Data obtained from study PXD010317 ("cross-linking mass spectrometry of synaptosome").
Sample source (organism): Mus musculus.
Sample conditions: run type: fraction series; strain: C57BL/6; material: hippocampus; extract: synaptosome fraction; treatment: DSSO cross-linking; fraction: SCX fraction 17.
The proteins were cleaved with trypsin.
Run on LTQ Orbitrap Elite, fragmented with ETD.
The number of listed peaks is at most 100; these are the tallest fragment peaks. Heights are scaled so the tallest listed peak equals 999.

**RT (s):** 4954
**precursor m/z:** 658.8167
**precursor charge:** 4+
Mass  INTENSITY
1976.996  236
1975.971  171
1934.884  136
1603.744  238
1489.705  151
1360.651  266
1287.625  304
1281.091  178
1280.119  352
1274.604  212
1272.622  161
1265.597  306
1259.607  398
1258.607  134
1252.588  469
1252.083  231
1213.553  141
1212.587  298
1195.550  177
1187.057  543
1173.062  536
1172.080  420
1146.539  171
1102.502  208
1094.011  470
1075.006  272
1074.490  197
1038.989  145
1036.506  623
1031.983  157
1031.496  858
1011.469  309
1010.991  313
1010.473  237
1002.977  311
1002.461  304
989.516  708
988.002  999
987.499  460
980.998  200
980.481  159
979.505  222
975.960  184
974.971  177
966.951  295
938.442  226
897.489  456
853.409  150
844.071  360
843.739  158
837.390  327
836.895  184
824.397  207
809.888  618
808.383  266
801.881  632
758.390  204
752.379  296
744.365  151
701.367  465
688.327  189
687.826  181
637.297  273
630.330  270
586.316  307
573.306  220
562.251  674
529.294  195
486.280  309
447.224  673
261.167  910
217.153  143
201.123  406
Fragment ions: c2 (261.167), z3 (447.224), c4 (486.280), z4 (562.251), c5 (573.306), c6 (630.330), z11^2 (637.297), z12^2 (687.826), z12^2+i (688.327), c7 (701.367), z13^2 (744.365), c8 (758.390), z14^2 (801.881), c16^2 (824.397), z23^3 (843.739), z23^3+i (844.071), z16^2 (938.442), z17^2 (966.951), z18^2 (1002.461), c10 (1031.496), c20^2 (1036.506), z20^2 (1074.490), c21^2 (1094.011), c11 (1146.539), c22^2 (1172.080), z22^2 (1187.057), c23^2 (1252.083), c23^2+i (1252.588), c12-H (1258.607), c12 (1259.607), z11+H (1274.604), c13 (1360.651), c14 (1489.705)
What it could be:
1. SRQPSGAGLC[Carbamidomethyl]DITEGTVVPEDRC[Carbamidomethyl]K: very high, 99%
Formula: C106H178N34O40S2
Precursor mass error: -0.2 ppm
Cleavages seen: 17 of 23
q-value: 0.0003
Protein match: Syntaxin-binding protein 5 (Stxbp5, Q8K400)
Neutral mass: 2631.238 Da
Residues whose order the peaks leave open: Q3-P4, L9-C10, G15-T16, V17-E20